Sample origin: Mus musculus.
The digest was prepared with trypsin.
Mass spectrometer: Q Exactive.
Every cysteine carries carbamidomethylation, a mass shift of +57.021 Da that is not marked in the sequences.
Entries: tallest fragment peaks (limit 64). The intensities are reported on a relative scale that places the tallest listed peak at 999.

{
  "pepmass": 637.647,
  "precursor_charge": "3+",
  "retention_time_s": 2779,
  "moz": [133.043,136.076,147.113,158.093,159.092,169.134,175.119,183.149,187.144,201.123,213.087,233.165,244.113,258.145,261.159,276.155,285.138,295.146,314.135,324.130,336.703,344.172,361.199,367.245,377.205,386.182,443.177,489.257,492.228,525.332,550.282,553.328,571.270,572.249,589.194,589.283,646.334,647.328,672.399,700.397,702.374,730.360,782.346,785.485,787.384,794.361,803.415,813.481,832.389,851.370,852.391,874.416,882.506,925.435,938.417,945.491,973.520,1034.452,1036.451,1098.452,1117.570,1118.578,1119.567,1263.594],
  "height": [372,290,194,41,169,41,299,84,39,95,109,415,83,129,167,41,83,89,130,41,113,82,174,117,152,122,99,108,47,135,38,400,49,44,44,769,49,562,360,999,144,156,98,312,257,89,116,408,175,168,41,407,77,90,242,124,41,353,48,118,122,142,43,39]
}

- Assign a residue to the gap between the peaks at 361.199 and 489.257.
  The distance between the peaks is 128.058, which fits the residue mass of glutamine (Q), 128.059.

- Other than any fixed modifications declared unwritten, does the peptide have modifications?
  Yep: oxidation on M10.

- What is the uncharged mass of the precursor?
  Computed: 1909.919 Da. Method: (m/z − 1.00728) × 3.

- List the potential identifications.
  #1 RPLWFICSGM(+15.99)GTQWR	0.99

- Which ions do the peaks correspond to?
  immonium C(cam)	133.043
y1-NH3	158.093
immonium W	159.092
y1	175.119
y2-NH3	344.172
y2	361.199
b3	367.245
y3	489.257
a4	525.332
b9-H2O²⁺	550.282
b4	553.328
y5	647.328
a5	672.399
b5	700.397
y6-CH4SO	730.360
a6	785.485
y7-CH4SO	787.384
y6	794.361
b6	813.481
y8-CH4SO	874.416
y8	938.417
b7	973.520
y9-CH4SO	1034.452
y9	1098.452
b9	1117.570
b9 13C	1118.578